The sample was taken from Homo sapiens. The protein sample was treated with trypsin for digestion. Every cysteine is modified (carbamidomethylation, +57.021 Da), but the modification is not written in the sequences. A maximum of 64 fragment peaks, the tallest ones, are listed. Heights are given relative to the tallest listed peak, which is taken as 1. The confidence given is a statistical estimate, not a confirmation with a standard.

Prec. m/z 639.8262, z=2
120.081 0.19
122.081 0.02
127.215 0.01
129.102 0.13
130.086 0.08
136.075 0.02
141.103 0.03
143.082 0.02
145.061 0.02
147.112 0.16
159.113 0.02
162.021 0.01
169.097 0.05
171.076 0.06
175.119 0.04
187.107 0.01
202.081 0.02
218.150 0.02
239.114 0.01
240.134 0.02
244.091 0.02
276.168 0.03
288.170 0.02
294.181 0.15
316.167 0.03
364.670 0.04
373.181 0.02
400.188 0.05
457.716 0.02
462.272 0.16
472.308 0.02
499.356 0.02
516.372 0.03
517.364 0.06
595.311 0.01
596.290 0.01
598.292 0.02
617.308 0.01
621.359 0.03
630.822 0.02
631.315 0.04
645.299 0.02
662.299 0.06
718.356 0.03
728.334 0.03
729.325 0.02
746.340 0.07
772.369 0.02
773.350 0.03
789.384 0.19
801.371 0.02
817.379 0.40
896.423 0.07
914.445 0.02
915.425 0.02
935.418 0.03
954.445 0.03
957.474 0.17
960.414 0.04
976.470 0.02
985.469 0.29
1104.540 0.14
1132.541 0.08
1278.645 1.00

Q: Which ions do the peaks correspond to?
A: 147.112 (y1+ +K), 294.181 (y2+ +F), 462.272 (y4+ +PA), 373.181 (b3+ +RSE), 645.299 (b6+ +SQG), 746.340 (b7+ +T), 817.379 (b8+ +A), 914.445 (b9+ +P), 457.716 (b9++), 985.469 (b10+ +A), 1132.541 (b11+ +F), 129.102 (y1-H2O+), 130.086 (y1-NH3+), 276.168 (y2-H2O+), 1104.540 (y11-H2O+), 728.334 (b7-H2O+), 729.325 (b7-NH3+), 364.670 (b7-H2O++), 400.188 (b8-H2O++), 896.423 (b9-H2O+), 789.384 (a8+), 957.474 (a10+), 630.822 (parent-H2O++), 631.315 (parent-NH3++), 1278.645 (parent+), 141.103 (int AP-CO), 169.097 (int AP), 240.134 (int APA), 316.167 (int PAF), 120.081 (immonium F)

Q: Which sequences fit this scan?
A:
#1 RSESQGTAPAFK, confident

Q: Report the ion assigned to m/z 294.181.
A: m/z 294.181 is labelled y2+, which refers to the last 2 residues (FK), charge 1+.